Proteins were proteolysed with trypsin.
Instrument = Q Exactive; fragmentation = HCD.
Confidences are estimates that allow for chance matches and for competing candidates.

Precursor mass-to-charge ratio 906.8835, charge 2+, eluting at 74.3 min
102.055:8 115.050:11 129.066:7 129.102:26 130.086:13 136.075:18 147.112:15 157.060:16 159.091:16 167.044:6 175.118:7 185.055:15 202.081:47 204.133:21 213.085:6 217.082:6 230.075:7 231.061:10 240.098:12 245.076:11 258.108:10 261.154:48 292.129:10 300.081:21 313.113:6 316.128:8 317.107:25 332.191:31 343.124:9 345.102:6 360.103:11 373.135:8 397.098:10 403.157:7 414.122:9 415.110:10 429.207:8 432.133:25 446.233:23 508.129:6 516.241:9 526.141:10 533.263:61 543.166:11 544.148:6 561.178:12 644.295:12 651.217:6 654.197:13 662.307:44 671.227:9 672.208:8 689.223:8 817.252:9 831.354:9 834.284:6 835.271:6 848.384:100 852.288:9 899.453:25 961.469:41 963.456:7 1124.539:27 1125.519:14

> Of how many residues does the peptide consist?
Residues: 16.

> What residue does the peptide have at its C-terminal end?
K = lysine.

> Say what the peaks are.
147.112	y1 +K
204.133	y2 +G
261.154	y3 +G
332.191	y4 +A
446.233	y5 +N
533.263	y6 +S
662.307	y7 +E
848.384	y8 +W
961.469	y9 +I
1124.539	y10 +Y
202.081	b2 +SN
317.107	b3 +D
432.133	b4 +D
561.178	b5 +E
852.288	b7 +QY
129.102	y1-H2O
130.086	y1-NH3
429.207	y5-NH3
516.241	y6-NH3
644.295	y7-H2O
831.354	y8-NH3
185.055	b2-NH3
300.081	b3-NH3
414.122	b4-H2O
415.110	b4-NH3
543.166	b5-H2O
544.148	b5-NH3
671.227	b6-H2O
672.208	b6-NH3
834.284	b7-H2O
835.271	b7-NH3
115.050	int. GG
129.066	int. AG
217.082	int. ES
230.075	int. ND
231.061	int. DD
240.098	int. EQ-H2O
245.076	int. DE
258.108	int. EQ
292.129	int. QY
316.128	int. WE
345.102	int. NDD
360.103	int. DDE
373.135	int. DEQ
403.157	int. WES
102.055	immonium E
136.075	immonium Y
159.091	immonium W

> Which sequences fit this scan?
SNDDEQYIWESNAGGK, probability 99%

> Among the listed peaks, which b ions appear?
b2, b3, b4, b5 and b7.